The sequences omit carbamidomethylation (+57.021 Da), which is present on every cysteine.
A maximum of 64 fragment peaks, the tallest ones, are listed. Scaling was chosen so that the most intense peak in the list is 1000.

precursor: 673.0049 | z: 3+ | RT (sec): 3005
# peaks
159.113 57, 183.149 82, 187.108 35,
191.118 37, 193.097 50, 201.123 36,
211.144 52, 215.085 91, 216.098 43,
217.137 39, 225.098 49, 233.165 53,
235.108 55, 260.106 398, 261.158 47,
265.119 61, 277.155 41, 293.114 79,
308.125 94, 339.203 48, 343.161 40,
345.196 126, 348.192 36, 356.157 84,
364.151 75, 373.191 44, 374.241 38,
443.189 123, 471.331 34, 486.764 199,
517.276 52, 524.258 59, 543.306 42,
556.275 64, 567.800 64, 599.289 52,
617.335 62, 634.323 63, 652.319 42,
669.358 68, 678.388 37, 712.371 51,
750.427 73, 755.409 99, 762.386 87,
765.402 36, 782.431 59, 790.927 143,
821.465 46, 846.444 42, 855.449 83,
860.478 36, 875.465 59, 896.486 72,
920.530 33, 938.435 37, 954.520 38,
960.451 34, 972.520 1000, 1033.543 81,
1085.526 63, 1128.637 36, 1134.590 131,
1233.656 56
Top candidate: SGYEAYLVTHNLLISHAE, 0.99
Mass error: -1.2 ppm
Cleavages seen: 11 of 17
Cleavage: one end was not made by the enzyme
Order not fixed by the main ion series: S1-Y3, Y6-L7, N11-L12, H16-E18
Peak identities: b3 (308.125), int AYL (348.192), y3 (356.157), int YEA (364.151), y4 (443.189), y9++ (517.276), y5 (556.275), y10++ (567.800), y11++ (617.335), y6 (669.358), y13++ (755.409), y14++ (790.927), y15-H2O++ (846.444), y15++ (855.449), y8 (896.486), y9 (1033.543), y10 (1134.590), y11 (1233.656)

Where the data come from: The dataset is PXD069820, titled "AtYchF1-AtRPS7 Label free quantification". The sample comes from Arabidopsis thaliana. The protein sample was treated with trypsin for digestion. Instrument used: Orbitrap Fusion Lumos. Fragmentation used: HCD.